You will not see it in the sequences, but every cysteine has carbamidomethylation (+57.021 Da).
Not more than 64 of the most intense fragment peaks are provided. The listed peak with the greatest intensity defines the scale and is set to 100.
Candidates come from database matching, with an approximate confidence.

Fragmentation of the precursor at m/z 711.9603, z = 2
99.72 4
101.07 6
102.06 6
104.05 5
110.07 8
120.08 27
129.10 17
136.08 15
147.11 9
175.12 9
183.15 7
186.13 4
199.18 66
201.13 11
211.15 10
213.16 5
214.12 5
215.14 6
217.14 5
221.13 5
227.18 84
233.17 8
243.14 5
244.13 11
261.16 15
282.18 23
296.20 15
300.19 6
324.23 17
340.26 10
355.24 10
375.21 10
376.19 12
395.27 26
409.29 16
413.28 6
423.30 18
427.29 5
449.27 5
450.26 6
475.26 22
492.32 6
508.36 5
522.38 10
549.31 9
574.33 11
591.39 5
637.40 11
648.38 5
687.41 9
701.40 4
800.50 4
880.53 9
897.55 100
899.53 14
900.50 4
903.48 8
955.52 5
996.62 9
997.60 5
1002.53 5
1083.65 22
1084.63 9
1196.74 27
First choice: ILLSVPLLVVDNK, 99%
Modifications: none
Elemental formula: C67H119N15O18
Calculated mass: 1421.8858 Da
Mass error: +14.3 ppm
Share of listed intensity explained: 67%
Observed mass: 1421.906 Da
Peptide ends: one end was not made by the enzyme
Ion assignments: 261.16 is y2, 376.19 is y3, 475.26 is y4, 574.33 is y5, 687.41 is y6, 800.50 is y7, 897.55 is y8, 449.27 is y8++, 996.62 is y9, 1083.65 is y10, 1196.74 is y11, 227.18 is b2, 340.26 is b3, 427.29 is b4, 129.10 is y1-H2O, 244.13 is y2-NH3, 880.53 is y8-NH3, 409.29 is b4-H2O, 508.36 is b5-H2O, 199.18 is a2, 183.15 is int PL-CO, 201.13 is int LS, 211.15 is int PL, 213.16 is int LV, 282.18 is int LSV-H2O, 300.19 is int LSV, 324.23 is int PLL, 413.28 is int LLSV, 423.30 is int VPLL, 637.40 is int PLLVVD

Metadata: The sample was obtained from Homo sapiens. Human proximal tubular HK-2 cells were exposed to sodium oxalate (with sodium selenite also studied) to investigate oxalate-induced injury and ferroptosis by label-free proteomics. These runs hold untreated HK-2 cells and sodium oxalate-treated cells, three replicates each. Sample conditions: strain: HK-2; material: cells. The protease here was trypsin. The instrument was Q Exactive, and the fragmentation method was HCD.